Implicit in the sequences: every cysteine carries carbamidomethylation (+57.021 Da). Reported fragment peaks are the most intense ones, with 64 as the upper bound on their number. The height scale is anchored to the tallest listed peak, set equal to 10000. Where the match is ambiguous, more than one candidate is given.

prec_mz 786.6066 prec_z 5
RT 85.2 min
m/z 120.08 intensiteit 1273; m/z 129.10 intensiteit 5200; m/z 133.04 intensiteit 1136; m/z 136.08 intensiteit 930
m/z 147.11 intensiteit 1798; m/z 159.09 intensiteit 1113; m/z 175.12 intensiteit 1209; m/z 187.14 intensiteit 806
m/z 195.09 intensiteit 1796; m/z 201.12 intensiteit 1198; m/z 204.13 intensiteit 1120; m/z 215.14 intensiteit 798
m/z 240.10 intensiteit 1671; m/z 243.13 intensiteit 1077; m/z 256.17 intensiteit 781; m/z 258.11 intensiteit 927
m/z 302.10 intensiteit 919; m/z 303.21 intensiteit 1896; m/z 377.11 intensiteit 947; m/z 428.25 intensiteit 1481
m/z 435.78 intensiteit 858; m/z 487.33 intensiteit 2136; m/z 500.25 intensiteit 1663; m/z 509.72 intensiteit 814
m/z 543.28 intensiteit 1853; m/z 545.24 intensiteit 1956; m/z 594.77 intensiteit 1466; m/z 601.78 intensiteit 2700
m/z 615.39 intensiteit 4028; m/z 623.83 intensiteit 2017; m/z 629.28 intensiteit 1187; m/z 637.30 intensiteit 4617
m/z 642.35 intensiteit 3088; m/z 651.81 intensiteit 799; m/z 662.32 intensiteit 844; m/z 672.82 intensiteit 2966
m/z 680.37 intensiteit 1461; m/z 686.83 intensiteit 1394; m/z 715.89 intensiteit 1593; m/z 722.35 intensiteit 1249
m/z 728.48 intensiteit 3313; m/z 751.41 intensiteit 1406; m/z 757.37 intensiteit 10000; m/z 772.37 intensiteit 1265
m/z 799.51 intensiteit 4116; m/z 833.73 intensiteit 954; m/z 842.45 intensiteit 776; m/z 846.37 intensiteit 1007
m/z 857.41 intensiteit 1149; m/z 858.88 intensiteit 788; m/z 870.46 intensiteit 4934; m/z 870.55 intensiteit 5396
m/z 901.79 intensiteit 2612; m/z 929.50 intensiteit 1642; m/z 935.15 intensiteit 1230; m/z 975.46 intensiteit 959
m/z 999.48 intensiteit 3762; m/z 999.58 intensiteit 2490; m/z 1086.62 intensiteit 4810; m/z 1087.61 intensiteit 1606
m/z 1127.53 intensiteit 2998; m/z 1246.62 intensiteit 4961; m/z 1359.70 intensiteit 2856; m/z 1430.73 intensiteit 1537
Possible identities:
1) KLADDVDLEQVANETHGHVGADLAALCSEAALQAIRK (confident)
Modified residues: only the fixed ones | Calculated mass: 3927.9749 Da | Mass error: +5.5 ppm | Bonds covered: 21 of 36 | Protein: Transitional endoplasmic reticulum ATPase (VCP, P55072) | Protein positions: 389-425 | Residues whose order the peaks leave open: K1-D4, Q10-V11, A12-V19, G20-D22, S28-E29, A34-I35
Fragment annotation:
757.37 → b7
870.55 → y8
129.10 → y1-H2O
870.46 → b8
1086.62 → y10
799.51 → y7
615.39 → y5
728.48 → y6
642.35 → b6
901.79 → y26³⁺
487.33 → y4
623.83 → y11²⁺
303.21 → y2
543.28 → b5
147.11 → y1
195.09 → internal HG
240.10 → internal EQ-H2O
500.25 → b9²⁺
929.50 → y18²⁺
715.89 → y13²⁺
428.25 → b4
680.37 → y12²⁺
751.41 → y14²⁺
772.37 → b22³⁺
133.04 → immonium C(cam)
243.13 → internal LE
833.73 → b24³⁺
377.11 → internal CSE
258.11 → internal EQ
302.10 → internal ADD
435.78 → y8²⁺
215.14 → internal LE-CO
256.17 → internal LAA

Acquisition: The sample analysed here came from Homo sapiens. Experimental condition: clinical group: histologically normal; time: fetal; material: liver; extract: basic reversed-phase peptide fractionation; method: basic reversed-phase fractionation, LTQ Orbitrap Elite; fraction: 35. Fragmentation used: HCD.